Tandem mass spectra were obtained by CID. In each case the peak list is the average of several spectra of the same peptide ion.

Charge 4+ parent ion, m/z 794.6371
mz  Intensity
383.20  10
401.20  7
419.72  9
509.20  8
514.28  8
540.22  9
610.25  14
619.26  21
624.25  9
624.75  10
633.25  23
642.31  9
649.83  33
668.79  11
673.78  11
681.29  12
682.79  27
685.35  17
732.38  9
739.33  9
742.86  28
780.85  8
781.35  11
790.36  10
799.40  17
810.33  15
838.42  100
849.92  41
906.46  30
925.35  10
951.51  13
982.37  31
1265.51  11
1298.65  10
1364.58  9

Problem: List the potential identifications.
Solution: GHENATAEN[Deamidated]GPWVITLDAPSYIPVMQHAR 99%

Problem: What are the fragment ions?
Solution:
y7: 838.42
y15++: 849.92
y11++: 649.83
b10: 982.37
y16++: 906.46
y13++: 742.86
b13++: 682.79
b12++: 633.25
y14++: 799.40
y12++: 685.35
b8: 810.33
b6: 610.25
y8: 951.51
b7: 681.29
b15-NH3++: 781.35
b13-H2O++: 673.78
b12: 1265.51
b9: 925.35
y11: 1298.65
internal PWV: 383.20
b12-NH3++: 624.75
b11++: 540.22
y5: 642.31
b12-H2O++: 624.25
y7++: 419.72
b13: 1364.58
b14++: 739.33
b15-H2O++: 780.85
b5: 509.20
internal TLDA: 401.20

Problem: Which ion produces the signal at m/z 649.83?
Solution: mz=649.83; ion=y11++; description=the last 11 residues (PSYIPVMQHAR), charge 2+

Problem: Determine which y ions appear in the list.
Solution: y5, y7, y8, y11, y12, y13, y14, y15 and y16.

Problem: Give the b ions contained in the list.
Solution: b5, b6, b7, b8, b9, b10, b11, b12, b13 and b14.